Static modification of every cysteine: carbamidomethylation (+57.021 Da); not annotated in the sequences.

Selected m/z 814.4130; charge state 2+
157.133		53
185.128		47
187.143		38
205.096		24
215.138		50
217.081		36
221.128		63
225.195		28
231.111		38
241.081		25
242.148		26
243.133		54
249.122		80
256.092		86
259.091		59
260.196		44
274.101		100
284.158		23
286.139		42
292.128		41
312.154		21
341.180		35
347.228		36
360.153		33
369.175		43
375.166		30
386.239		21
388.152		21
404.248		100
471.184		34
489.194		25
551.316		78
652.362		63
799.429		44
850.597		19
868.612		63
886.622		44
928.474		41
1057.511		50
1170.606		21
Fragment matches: 260.196: y2; 347.228: y3; 404.248: y4; 551.316: y5; 652.362: y6; 799.429: y7; 928.474: y8; 1057.511: y9; 1170.606: y10; 185.128: b2; 242.148: b3; 386.239: y4-H2O; 157.133: a2; 256.092: int GDT-H2O; 274.101: int GDT; 286.139: int LGD; 292.128: int FGS
Likeliest peptide: ALGDTLEEFTFGSIK
How sure: confident
Molecular formula: C74H114N16O25
Theoretical neutral mass: 1626.8141 Da
Neutral mass: 1626.811 Da
Stretches of unproven order: A1-L2, D4-T5, I14-K15

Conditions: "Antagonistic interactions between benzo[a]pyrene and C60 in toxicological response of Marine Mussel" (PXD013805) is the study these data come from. Biological source: Mytilus galloprovincialis. Marine mussels were exposed for 3 days to benzo[a]pyrene, fullerene (nC60) or mixtures of benzo[a]pyrene with 1 mg/L nC60, against a DMSO vehicle control, to study the interaction of the two contaminants. Label-free shotgun proteomics of digestive gland tissue (3 pooled mussels per replicate) was used alongside DNA damage biomarkers and chemical uptake measurements. Experimental condition: material: digestive gland. Cleaved with trypsin. Run on LTQ Orbitrap Velos.